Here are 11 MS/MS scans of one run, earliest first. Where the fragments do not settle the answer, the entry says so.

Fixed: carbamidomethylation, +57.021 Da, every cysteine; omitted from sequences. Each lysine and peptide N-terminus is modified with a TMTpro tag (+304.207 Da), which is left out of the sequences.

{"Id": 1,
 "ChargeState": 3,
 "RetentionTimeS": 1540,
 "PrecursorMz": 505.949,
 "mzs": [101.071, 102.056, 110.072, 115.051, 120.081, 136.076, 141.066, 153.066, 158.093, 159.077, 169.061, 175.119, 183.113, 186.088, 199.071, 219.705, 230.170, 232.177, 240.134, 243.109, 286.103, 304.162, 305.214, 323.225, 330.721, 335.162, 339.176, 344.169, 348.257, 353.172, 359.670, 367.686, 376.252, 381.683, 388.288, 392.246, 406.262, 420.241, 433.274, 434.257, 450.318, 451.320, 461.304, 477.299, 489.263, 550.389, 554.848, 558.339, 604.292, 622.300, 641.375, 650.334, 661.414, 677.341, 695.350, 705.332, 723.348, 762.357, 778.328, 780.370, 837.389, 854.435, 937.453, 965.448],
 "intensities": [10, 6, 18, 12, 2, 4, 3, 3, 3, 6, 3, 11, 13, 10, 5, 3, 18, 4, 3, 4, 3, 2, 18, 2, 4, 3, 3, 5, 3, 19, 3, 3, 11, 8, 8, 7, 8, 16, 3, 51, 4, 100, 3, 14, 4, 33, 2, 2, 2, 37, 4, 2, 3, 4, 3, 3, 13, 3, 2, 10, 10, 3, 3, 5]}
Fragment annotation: y1 +K (451.320) | y2 +V (550.389) | b1 +D (420.241) | b3 +SD (622.300) | b4 +T (723.348) | b5 +G (780.370) | b6 +G (837.389) | b7 +Q (965.448) | y3-NH3 (661.414) | b2-H2O (489.263) | b3-H2O (604.292) | b4-H2O (705.332) | b5-H2O (762.357) | a1 (392.246) | a4 (695.350) | a7 (937.453) | int GG (115.051) | int TG-H2O (141.066) | int GQ-CO (158.093) | int TG (159.077) | int GQ (186.088) | int GGQ (243.109) | imm(Q) (101.071) | cleaved tag (305.214)
Ranking:
* DSDTGGQVK as its M+1 isotope (confidence 99%)
PTMs: only the fixed ones
Calculated mass: 1513.8233 Da
Bond coverage: 7 of 8
Measured neutral mass: 1514.825 Da (M+1 peak)

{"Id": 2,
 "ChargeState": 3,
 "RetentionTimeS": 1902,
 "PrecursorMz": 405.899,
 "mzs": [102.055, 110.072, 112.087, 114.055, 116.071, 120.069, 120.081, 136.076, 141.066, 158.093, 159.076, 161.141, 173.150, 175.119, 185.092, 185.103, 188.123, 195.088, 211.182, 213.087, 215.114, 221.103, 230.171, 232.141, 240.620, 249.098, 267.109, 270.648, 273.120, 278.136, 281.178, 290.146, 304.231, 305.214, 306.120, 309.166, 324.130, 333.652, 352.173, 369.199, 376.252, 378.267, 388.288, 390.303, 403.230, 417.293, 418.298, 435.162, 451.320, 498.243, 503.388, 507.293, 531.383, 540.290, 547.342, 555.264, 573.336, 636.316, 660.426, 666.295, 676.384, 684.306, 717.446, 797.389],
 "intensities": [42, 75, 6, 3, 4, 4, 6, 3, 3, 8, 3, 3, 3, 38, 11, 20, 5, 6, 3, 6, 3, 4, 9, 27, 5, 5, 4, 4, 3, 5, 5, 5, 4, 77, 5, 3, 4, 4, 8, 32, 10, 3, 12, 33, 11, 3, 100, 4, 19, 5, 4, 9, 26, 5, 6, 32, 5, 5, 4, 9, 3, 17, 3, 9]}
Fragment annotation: y1 +R (175.119) | y2 +G (232.141) | y3 +H (369.199) | y3(2+) (185.103) | y4 +E (498.243) | y5 +G (555.264) | y5(2+) (278.136) | y6 +E (684.306) | y7 +L (797.389) | b1 +L (418.298) | b2 +L (531.383) | b3 +E (660.426) | b4 +G (717.446) | y1-NH3 (158.093) | y2-NH3 (215.114) | y3-NH3 (352.173) | y4-H2O(2+) (240.620) | y6-H2O (666.295) | y6-H2O(2+) (333.652) | a1 (390.303) | a2 (503.388) | int HG (195.088) | int EH-H2O (249.098) | int EH (267.109) | int GEH-H2O (306.120) | int GEH (324.130) | imm(E) (102.055) | imm(H) (110.072) | imm(R-NH3) (112.087) | cleaved tag (305.214)
Ranking:
* LLEGEHGR as its M+1 isotope (confidence 99%)
PTMs: only the fixed ones
Calculated mass: 1213.6740 Da
Bond coverage: 7 of 7
Measured neutral mass: 1214.675 Da (M+1 peak)

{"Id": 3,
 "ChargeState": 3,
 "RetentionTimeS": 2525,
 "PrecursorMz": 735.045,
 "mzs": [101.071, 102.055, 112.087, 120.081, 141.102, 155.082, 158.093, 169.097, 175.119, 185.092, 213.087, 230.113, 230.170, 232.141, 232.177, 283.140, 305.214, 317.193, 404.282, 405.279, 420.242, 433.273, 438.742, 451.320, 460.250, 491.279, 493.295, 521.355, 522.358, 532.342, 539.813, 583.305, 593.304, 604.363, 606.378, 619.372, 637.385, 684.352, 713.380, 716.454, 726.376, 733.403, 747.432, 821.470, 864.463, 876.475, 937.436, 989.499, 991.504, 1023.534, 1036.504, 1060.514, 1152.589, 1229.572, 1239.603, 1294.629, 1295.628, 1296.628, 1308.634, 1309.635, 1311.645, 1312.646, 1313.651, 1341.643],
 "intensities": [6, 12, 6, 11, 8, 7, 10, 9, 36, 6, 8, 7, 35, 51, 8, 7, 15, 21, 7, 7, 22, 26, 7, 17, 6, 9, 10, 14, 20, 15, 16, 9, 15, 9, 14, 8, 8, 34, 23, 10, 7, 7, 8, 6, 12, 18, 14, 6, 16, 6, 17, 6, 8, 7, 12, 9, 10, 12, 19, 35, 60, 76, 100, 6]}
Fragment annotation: y1 +R (175.119) | y3 +AA (317.193) | y12 (1341.643) | b2 +IN (532.342) | b4 +TN (747.432) | y1-NH3 (158.093) | imm(R-NH3) (112.087) | imm(F) (120.081) | cleaved tag (305.214)
Ranking:
* INTNGGSDFAGM[Oxidation]PRFAAR as its M+1 isotope (confidence 65%)
Measured neutral mass: 2202.113 Da (M+1 peak)

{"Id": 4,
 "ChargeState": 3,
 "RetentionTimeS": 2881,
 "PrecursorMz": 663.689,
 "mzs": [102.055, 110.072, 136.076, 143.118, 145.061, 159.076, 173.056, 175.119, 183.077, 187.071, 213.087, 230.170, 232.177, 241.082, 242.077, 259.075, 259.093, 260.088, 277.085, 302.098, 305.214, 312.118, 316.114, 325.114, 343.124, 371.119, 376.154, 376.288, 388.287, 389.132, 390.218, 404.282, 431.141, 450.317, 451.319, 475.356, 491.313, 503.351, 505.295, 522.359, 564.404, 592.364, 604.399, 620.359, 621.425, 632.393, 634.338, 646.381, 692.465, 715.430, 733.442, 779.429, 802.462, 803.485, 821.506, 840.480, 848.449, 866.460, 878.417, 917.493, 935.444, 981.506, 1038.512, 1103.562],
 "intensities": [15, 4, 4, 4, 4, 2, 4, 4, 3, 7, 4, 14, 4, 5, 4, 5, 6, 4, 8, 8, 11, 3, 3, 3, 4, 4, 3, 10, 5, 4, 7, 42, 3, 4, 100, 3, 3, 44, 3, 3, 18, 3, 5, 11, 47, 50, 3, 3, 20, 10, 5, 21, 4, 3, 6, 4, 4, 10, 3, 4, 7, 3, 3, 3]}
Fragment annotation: y1 +K (451.319) | y2 +I (564.404) | y3 +G (621.425) | y4 +A (692.465) | y5 +E (821.506) | b1 +V (404.282) | b2 +V (503.351) | b3 +E (632.393) | b4 +M[Oxidation] (779.429) | b5 +S (866.460) | b7 +N[Deamidated]G (1038.512) | b4-CH4SO (715.430) | b5-CH4SO (802.462) | b5-H2O (848.449) | b6-CH4SO (917.493) | a1 (376.288) | a2 (475.356) | a3 (604.399) | int N[Deamidated]G-CO (145.061) | int GE-CO (159.076) | int N[Deamidated]G (173.056) | int GE (187.071) | int EE-H2O (241.082) | int SN[Deamidated]G-H2O (242.077) | int EM[Oxidation]-H2O (259.075) | int EE (259.093) | int SN[Deamidated]G (260.088) | int EM[Oxidation] (277.085) | int N[Deamidated]GE (302.098) | int GEE (316.114) | int VEM[Oxidation] (376.154) | int SN[Deamidated]GE (389.132) | int N[Deamidated]GEE (431.141) | imm(E) (102.055) | cleaved tag (305.214)
Ranking:
* VVEM[Oxidation]SN[Deamidated]GEEAGIK as its M+1 isotope (confidence 90%)
PTMs: oxidation on M4 and deamidation on N6
Calculated mass: 1987.0429 Da
Bond coverage: 11 of 12
Measured neutral mass: 1988.045 Da (M+1 peak)

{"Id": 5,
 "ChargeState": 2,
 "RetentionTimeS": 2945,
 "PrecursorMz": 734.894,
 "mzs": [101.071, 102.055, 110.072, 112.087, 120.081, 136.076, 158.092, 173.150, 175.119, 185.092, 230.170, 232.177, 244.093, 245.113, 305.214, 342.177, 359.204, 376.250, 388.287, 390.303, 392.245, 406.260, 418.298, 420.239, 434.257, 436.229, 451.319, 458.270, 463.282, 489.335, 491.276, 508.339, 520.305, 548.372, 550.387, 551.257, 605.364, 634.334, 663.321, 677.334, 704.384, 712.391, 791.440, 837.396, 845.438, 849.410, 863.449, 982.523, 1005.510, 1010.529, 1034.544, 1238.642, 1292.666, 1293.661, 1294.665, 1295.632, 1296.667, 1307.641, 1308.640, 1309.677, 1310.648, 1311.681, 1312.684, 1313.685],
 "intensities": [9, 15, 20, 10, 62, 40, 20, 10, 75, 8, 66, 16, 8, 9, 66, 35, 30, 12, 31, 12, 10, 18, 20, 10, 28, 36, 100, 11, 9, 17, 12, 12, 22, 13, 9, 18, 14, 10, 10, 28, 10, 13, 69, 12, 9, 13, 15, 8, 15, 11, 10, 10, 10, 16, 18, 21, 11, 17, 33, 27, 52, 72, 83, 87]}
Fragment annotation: y1 +R (175.119) | y3 +PS (359.204) | y4 +V (458.270) | y7 +VSF (791.440) | y9 +QD (1034.544) | b1 +E (434.257) | b3 +QD (677.334) | b5 +VS (863.449) | b6 +F (1010.529) | b9 +VPS (1293.661) | y1-NH3 (158.092) | y3-NH3 (342.177) | b5-H2O (845.438) | a1 (406.260) | a6 (982.523) | imm(Q) (101.071) | imm(E) (102.055) | imm(R-NH3) (112.087) | imm(F) (120.081) | cleaved tag (305.214) | b9 iso1 (1294.665)
Ranking:
* EQDVSFVPSR as its M+1 isotope (confidence 99%)
PTMs: only the fixed ones
Calculated mass: 1466.7690 Da
Bond coverage: 6 of 9
Measured neutral mass: 1467.773 Da (M+1 peak)

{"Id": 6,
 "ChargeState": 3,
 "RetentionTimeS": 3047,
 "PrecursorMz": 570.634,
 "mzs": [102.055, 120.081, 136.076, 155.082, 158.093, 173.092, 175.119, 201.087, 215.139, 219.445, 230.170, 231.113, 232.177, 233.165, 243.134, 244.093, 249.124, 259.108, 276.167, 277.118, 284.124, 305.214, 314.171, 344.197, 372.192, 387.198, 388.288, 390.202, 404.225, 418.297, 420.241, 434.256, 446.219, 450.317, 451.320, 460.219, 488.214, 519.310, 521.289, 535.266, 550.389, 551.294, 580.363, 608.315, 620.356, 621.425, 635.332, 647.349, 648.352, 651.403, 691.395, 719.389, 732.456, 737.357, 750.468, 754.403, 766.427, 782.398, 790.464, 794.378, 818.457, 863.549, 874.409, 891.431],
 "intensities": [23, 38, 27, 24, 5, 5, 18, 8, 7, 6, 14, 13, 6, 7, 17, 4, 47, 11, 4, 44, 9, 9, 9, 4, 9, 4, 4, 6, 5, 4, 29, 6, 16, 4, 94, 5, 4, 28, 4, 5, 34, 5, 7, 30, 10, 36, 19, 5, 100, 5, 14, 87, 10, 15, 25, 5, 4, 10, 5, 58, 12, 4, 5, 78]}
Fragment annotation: y1 +R (175.119) | y2 +T (276.167) | y3 +Q (404.225) | y4 +F (551.294) | y5 +G (608.315) | y6 +E (737.357) | y7 +G (794.378) | y8 +P (891.431) | y8(2+) (446.219) | b1 +D (420.241) | b2 +V (519.310) | b3 +E (648.352) | b4 +A (719.389) | b5 +V (818.457) | y1-NH3 (158.093) | y3-NH3 (387.198) | y8-NH3 (874.409) | a3 (620.356) | a4 (691.395) | a5 (790.464) | int PG (155.082) | int EA-CO (173.092) | int EA (201.087) | int GEG (244.093) | int PGE (284.124) | int PGEGF (488.214) | imm(E) (102.055) | imm(F) (120.081) | cleaved tag (305.214)
Ranking:
* DVEAVPGEGFQTR as its M+1 isotope (confidence 99%)
PTMs: only the fixed ones
Calculated mass: 1707.8753 Da
Bond coverage: 12 of 12
Measured neutral mass: 1708.880 Da (M+1 peak)

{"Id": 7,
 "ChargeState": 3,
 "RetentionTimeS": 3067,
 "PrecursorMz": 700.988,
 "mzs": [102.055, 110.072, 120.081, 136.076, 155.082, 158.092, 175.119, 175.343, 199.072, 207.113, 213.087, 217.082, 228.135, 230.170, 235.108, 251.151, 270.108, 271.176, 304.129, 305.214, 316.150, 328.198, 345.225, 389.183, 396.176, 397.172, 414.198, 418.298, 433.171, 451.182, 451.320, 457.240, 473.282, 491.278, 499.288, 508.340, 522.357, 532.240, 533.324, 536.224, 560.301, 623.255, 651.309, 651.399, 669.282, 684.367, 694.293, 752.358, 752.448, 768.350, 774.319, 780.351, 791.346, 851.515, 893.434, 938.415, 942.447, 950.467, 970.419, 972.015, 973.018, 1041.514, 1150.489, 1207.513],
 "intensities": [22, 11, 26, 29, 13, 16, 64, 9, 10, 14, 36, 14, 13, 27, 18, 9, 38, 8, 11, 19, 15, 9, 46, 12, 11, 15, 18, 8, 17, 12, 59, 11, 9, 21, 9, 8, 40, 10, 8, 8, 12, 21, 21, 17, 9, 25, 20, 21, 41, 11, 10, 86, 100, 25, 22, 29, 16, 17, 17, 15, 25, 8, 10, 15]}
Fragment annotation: y1 +R (175.119) | y4 +SCN (536.224) | y5 +S (623.255) | y6 +A (694.293) | y7 +P (791.346) | y7(2+) (396.176) | y8 +F (938.415) | y10 +PD (1150.489) | y11 +G (1207.513) | b2 +GE (491.278) | b3 +C (651.309) | b4 +E (780.351) | b5 +I (893.434) | y1-NH3 (158.092) | y7-NH3 (774.319) | a4 (752.358) | int GPD (270.108) | imm(E) (102.055) | imm(F) (120.081) | cleaved tag (305.214)
Ranking:
* GECEIGPDFPASSCNR as its M+1 isotope (confidence 99%)
PTMs: only the fixed ones
Calculated mass: 2098.9373 Da
Bond coverage: 11 of 15
Measured neutral mass: 2099.942 Da (M+1 peak)

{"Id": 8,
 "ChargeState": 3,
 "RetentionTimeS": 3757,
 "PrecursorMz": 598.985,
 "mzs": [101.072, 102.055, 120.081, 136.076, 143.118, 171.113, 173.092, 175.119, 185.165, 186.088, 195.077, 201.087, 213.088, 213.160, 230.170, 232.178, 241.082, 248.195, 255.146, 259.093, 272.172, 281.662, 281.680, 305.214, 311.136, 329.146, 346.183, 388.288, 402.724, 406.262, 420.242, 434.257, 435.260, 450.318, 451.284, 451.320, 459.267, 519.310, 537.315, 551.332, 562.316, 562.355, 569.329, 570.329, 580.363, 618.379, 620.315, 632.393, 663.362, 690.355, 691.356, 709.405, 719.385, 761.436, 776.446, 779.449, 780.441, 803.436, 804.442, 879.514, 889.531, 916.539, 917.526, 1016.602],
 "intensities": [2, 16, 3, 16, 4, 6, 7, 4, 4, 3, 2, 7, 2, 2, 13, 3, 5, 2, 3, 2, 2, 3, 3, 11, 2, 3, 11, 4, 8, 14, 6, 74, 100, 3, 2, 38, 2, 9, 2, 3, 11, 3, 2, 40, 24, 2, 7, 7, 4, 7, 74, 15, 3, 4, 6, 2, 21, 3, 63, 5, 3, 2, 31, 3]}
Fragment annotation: y1 +R (175.119) | y2 +P (272.172) | y5 +SNF (620.315) | y6 +V (719.385) | b1 +D (420.242) | b2 +V (519.310) | b3 +L (632.393) | b4 +E (761.436) | y2-NH3 (255.146) | imm(Q) (101.072) | imm(E) (102.055) | imm(F) (120.081) | cleaved tag (305.214)
Ranking:
* DVLEEGQVSNFPR as its M+1 isotope (confidence 85%)
PTMs: only the fixed ones
Calculated mass: 1792.9280 Da
Bond coverage: 8 of 12
Measured neutral mass: 1793.933 Da (M+1 peak)

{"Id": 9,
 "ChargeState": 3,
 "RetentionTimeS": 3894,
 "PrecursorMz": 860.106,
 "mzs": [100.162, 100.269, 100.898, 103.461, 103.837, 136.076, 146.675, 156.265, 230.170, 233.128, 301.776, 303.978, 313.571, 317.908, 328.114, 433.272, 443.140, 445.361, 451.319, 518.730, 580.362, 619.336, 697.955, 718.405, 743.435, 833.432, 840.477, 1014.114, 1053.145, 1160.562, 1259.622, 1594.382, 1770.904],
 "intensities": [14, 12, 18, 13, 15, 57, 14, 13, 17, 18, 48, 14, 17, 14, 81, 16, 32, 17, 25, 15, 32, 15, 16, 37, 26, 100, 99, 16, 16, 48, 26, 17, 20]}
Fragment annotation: y1 +K (451.319) | y2 +E (580.362) | y4 +PY (840.477) | b1 +Q (433.272) | b3 +EG (619.336) | b4 +V (718.405) | b5 +D (833.432) | int DPD (328.114) | int DPDD (443.140) | imm(Y) (136.076)
Ranking:
* QEGVDPDDVYSQVPYEK as its M+2 isotope (confidence 98%)
PTMs: only the fixed ones
Calculated mass: 2575.2939 Da
Bond coverage: 7 of 16
Measured neutral mass: 2577.296 Da (M+2 peak)

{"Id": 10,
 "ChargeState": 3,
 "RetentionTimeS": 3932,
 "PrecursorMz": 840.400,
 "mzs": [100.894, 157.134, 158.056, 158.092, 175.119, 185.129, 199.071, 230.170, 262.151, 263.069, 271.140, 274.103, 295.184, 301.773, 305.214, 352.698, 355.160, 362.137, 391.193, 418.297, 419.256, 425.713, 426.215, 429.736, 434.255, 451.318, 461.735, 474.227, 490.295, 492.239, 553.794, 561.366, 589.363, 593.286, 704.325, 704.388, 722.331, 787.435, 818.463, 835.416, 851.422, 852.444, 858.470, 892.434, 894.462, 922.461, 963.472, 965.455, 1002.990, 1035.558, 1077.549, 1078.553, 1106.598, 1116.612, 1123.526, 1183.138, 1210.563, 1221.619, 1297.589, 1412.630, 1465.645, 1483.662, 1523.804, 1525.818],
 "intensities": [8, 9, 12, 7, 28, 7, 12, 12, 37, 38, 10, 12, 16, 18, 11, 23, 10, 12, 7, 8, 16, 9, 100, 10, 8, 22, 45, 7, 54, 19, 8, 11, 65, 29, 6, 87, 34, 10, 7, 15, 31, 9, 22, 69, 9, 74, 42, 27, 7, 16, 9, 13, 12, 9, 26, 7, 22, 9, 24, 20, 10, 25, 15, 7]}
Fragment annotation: y1 +R (175.119) | y2 +S (262.151) | y3 +E (391.193) | y4 +T (492.239) | y5 +T (593.286) | y6 +E (722.331) | y7 +L (835.416) | y8 +G (892.434) | y9 +A (963.472) | y12 +SSC (1297.589) | b1 +N (419.256) | b2 +A (490.295) | b3 +V (589.363) | b4 +D (704.388) | b5 +M[Oxidation] (851.422) | b6 +A (922.461) | b7 +L (1035.558) | b8 +A (1106.598) | b9 +D (1221.619) | y1-NH3 (158.092) | y4-H2O (474.227) | y6-H2O (704.325) | y14-H2O (1465.645) | a3 (561.366) | a6 (894.462) | int AL-CO (157.134) | int AL (185.129) | int DM[Oxidation] (263.069) | int ADS (274.103) | int VDM[Oxidation] (362.137) | cleaved tag (305.214)
Ranking:
* NAVDM[Oxidation]ALADSSCAGLETTESR as its M+1 isotope (confidence 99%)
PTMs: oxidation on M5
Calculated mass: 2517.1648 Da
Bond coverage: 18 of 20
Measured neutral mass: 2518.178 Da (M+1 peak)

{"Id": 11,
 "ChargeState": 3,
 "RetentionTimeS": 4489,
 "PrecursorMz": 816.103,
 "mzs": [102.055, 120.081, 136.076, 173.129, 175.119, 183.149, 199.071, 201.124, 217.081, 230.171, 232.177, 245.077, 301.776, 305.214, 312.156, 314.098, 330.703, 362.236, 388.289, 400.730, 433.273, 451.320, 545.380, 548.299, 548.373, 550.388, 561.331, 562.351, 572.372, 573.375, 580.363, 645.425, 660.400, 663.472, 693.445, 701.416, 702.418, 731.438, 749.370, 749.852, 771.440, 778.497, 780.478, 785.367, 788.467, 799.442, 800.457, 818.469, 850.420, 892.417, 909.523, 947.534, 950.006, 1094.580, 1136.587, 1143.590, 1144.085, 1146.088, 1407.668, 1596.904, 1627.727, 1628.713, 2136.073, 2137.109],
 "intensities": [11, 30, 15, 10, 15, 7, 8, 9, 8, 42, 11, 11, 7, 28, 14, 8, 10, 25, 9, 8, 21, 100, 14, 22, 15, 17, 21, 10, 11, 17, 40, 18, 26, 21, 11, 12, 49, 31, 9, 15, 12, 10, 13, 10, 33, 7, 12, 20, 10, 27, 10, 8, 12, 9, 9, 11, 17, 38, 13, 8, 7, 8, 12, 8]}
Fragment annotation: y1 +K (451.320) | y2 +V (550.388) | y3 +L (663.472) | y4 +D (778.497) | y15(2+) (950.006) | b1 +Q (433.273) | b2 +D (548.299) | b4 +SN (749.370) | b5 +T (850.420) | imm(E) (102.055) | cleaved tag (305.214)
Ranking:
* QDSNTPLSEAEAVDLVK + a sodium ion in place of a proton (+21.982 Da) (site open) (confidence 90%)
Measured neutral mass: 2445.287 Da

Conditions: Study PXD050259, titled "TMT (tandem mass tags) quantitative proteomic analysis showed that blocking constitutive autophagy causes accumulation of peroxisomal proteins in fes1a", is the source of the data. The sample under study is from Arabidopsis thaliana. Experimental condition: material: seedlings; medium: MS solid medium. Peptides were generated by digestion with trypsin. Spectra from Q Exactive HF, fragmentation method HCD.